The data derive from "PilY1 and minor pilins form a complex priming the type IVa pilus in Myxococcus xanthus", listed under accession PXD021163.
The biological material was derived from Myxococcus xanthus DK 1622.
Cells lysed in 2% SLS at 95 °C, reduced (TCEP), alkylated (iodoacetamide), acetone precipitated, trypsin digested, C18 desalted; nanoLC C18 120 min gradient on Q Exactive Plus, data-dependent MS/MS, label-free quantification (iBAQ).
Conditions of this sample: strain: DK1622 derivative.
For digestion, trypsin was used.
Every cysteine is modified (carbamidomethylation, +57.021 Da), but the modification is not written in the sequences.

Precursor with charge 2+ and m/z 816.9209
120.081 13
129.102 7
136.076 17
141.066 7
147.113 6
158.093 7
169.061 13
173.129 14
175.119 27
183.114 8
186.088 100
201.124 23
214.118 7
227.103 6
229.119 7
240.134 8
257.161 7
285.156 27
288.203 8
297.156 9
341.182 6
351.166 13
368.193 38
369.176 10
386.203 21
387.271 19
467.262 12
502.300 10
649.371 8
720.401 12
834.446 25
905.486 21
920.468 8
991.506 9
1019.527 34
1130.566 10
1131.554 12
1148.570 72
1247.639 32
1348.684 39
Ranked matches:
#1 ANVTVENANAFDVLR | 0.99
PTMs: none | Mass error: +0.3 ppm | Share of listed intensity explained: 87% | Measured neutral mass: 1631.827 Da | Residues whose order the peaks leave open: A1-N2
Fragment matches: {"y1": 175.119, "y2": 288.203, "y3": 387.271, "y4": 502.300, "y5": 649.371, "y6": 720.401, "y7": 834.446, "y8": 905.486, "y9": 1019.527, "y10": 1148.570, "y11": 1247.639, "y12": 1348.684, "b2": 186.088, "b3": 285.156, "b4": 386.203, "b11": 1131.554, "y10-H2O": 1130.566, "b2-NH3": 169.061, "b4-H2O": 368.193, "b4-NH3": 369.176, "b5-H2O": 467.262, "a2": 158.093, "a3": 257.161, "internal VT-CO": 173.129, "internal VT-H2O": 183.114, "internal VT": 201.124, "internal NV": 214.118, "internal VE": 229.119, "Imm-F": 120.081}